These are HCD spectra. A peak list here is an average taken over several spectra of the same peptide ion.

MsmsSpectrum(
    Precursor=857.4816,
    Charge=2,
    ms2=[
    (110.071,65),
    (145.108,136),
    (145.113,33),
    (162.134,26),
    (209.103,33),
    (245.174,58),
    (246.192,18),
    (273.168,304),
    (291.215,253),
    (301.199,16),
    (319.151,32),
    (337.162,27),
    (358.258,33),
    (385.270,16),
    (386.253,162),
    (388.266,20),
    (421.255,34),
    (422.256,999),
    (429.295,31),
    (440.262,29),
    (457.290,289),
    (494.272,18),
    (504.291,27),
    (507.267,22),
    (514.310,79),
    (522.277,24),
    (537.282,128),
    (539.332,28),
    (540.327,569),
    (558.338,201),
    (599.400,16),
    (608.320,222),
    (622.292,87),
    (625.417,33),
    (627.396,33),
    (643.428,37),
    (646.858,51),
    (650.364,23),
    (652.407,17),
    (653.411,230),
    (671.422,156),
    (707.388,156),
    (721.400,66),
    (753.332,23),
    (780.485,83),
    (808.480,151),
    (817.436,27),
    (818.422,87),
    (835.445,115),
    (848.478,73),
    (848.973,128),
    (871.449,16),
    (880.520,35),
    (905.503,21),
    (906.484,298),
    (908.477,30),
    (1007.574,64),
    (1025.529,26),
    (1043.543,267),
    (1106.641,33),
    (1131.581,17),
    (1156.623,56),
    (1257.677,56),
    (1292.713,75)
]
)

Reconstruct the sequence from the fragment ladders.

The neutral mass is 1712.949 Da for the 2+ precursor at m/z 857.4816.

From the C-terminus, the y series, with water plus one proton (19.018) as its origin:
y1 291.215: +272.197 = K(+144.10)
y2 422.256: +131.041 = M
y3 537.282: +115.026 = D
y4 608.320: +71.038 = A
y5 707.388: +99.068 = V
y6 835.445: +128.057 = Q
y7 906.484: +71.039 = A
y8 1043.543: +137.059 = H
y9 1156.623: +113.080 = L/I
y10 1257.677: +101.054 = T
Whole peptide (MH+) minus the last y ion: 456.28 = residues left unassigned

b ladder from the N-terminus, baseline proton = 1.007:
b1 273.168: +272.161 = Q with the terminal +144.10
b2 386.253: +113.085 = L/I
b3 457.290: +71.037 = A
b4 558.338: +101.048 = T
b5 671.422: +113.084 = L/I
b6 808.480: +137.058 = H
b8 1007.574: +199.094 = maybe A + Q; order not shown
b9 1106.641: +99.067 = V
b? 1292.713: +186.072 = maybe W, or A + D, or E + G; order not shown
Gap between the last b ion and the whole peptide (MH+, less water): 403.23 = maybe K(+144.10) + M; order not shown

Matched peptide: [+144.1021]-QIATLHAQVADMK[+144.1021]. Calculated mass: 1712.949 Da. Note that the steps do not separate L from I.

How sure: 99%
Fragment annotation: 110.071 -> immonium H, 145.108 -> tag ion, 209.103 -> int(HA), 245.174 -> a1, 273.168 -> b1, 291.215 -> y1, 337.162 -> int(HAQ), 358.258 -> a2, 386.253 -> b2, 422.256 -> y2, 429.295 -> a3, 440.262 -> b7^2, 457.290 -> b3, 504.291 -> b8^2, 522.277 -> y8^2, 537.282 -> y3, 540.327 -> b4-H2O, 558.338 -> b4, 608.320 -> y4, 643.428 -> a5, 646.858 -> b11^2, 653.411 -> b5-H2O, 671.422 -> b5, 707.388 -> y5, 721.400 -> y12^2, 780.485 -> a6, 808.480 -> b6, 817.436 -> y6-H2O, 818.422 -> y6-NH3, 835.445 -> y6, 848.478 -> prec-H2O^2, 848.973 -> prec-NH3^2, 906.484 -> y7, 1007.574 -> b8, 1025.529 -> y8-H2O, 1043.543 -> y8, 1106.641 -> b9, 1156.623 -> y9, 1257.677 -> y10, 1292.713 -> b11